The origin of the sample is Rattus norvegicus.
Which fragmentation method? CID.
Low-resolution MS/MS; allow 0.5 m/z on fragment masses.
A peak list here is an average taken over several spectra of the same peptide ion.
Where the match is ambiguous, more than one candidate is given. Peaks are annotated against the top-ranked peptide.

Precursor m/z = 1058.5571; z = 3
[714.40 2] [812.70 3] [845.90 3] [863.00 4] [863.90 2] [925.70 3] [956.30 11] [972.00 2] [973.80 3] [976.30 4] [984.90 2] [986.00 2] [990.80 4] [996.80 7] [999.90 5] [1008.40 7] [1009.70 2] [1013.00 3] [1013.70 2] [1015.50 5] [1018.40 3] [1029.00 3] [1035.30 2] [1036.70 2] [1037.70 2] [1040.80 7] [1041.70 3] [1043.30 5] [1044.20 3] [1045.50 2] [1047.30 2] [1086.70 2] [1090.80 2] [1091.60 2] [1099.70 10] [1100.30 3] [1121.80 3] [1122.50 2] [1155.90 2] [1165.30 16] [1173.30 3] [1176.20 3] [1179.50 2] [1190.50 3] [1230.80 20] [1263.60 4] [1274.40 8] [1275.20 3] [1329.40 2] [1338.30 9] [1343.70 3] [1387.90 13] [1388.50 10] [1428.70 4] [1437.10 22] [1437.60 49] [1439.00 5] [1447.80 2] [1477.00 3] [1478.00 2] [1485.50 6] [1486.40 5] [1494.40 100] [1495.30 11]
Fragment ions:
714.40  y(7)
1263.60  y(12)
1086.70  b(9)
1477.00  b(12)
863.00  b(14)^2+
956.30  b(15)^2+
1099.70  b(18)^2+
1165.30  b(19)^2+
1230.80  b(20)^2+
1338.30  b(22)^2+
1387.90  b(23)^2+
1437.60  b(24)^2+
1494.40  b(25)^2+
1478.00  b(12) isotope
Interpretation: FNKPFILLLFDKFTWSSLMMSQVVNPA (prob. 99%)
Elemental formula: C152H229N33O37S2
Matched intensity: 55%
Source protein: Corticosteroid-binding globulin (Serpina6, P31211)
Protein's organism: Rattus norvegicus
Residues the ladder does not order: F1-L9, F10-K12, F13-T14, S16-L18, S21-Q22, P26-A27